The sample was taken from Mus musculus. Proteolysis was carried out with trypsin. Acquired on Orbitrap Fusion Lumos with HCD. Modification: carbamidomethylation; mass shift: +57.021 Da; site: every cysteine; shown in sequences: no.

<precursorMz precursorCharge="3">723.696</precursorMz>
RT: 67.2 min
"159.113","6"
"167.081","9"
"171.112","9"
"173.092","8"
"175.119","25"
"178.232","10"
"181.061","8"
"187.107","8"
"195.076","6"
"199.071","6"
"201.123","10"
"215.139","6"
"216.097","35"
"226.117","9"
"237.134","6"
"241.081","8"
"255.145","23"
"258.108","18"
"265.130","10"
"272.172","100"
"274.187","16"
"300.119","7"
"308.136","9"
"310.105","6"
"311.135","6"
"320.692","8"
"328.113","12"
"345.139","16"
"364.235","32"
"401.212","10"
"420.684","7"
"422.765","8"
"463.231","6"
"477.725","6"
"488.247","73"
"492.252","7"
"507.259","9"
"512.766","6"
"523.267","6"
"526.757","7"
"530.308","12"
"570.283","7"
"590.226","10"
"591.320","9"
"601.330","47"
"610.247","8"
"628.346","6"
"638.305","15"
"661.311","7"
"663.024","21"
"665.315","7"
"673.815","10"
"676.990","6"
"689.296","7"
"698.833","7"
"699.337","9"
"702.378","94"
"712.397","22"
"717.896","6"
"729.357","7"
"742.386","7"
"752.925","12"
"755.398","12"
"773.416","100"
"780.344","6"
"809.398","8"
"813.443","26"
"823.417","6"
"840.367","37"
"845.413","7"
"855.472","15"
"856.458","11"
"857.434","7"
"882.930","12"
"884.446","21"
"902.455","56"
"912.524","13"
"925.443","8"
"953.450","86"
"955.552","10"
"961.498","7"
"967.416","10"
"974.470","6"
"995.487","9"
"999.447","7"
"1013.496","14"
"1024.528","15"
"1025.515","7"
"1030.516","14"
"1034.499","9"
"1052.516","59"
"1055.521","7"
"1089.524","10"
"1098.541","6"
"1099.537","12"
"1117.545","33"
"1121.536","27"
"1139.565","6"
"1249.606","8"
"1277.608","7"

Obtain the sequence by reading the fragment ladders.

Precursor record: m/z 723.696 | charge 3+ | neutral mass 2168.066 Da.

y series (read from the C-terminus; start 19.018, water plus a proton):
y1 175.119: +156.101 = R
y2 272.172: +97.053 = P
y3 401.212: +129.040 = E
y4 488.247: +87.035 = S
y5 601.330: +113.083 = L/I
y6 702.378: +101.048 = T
y7 773.416: +71.038 = A
y8 902.455: +129.039 = E
y9 1030.516: +128.061 = Q
y10 1117.545: +87.029 = S
Taking the last y ion from MH+ leaves 1051.53 = residues left unassigned

Starting from a proton (1.007), the b series reads from the N-terminus:
b? 364.235: +363.228 = residues left unassigned
b? 840.367: +476.132 = residues left unassigned
b? 953.450: +113.083 = L/I
b? 1052.516: +99.066 = V
b? 1139.565: +87.049 = S

These singly charged ions give only part of the sequence: <gap 363.228><gap 476.132>LVSQEATLSEPR. Leu and Ile weigh the same, so both are written L.

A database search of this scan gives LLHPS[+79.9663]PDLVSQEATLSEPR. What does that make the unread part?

The gap of 363.228 is LLH, calculated 363.227.
The gap of 476.132 is PS[+79.9663]PD, calculated 476.131.
Peptide mass: 2168.051 Da (calculated).

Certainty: confident
Peaks accounted for: 272.17 [y2], 773.42 [y7], 702.38 [y6], 953.45 [b8], 488.25 [y4], 1052.52 [b9], 902.46 [y8], 601.33 [y5], 840.37 [b7], 216.10 [int SQ], 1117.55 [y10], 364.24 [b3], 1121.54 [b10-H2O], 175.12 [y1], 255.15 [y2-NH3], 884.45 [y8-H2O], 258.11 [int QE], 345.14 [int SQE], 855.47 [b8-H3PO4], 1024.53 [a9], 1013.50 [y9-NH3], 1030.52 [y9], 755.40 [y7-H2O], 530.31 [b5-H3PO4], 1099.54 [y10-H2O], 401.21 [y3], 201.12 [int LS], 590.23 [int PS[+79.9663]PDL], 1034.50 [b9-H2O], 699.34 [b12++ M+1], 1249.61 [b11-H2O], 187.11 [int VS], 173.09 [int AT], 570.28 [b10++], 420.68 [b7++], 698.83 [b12++], 742.39 [b7-H3PO4], 526.76 [b9++], 1139.57 [b10], 215.14 [int TL], 159.11 [int VS-CO]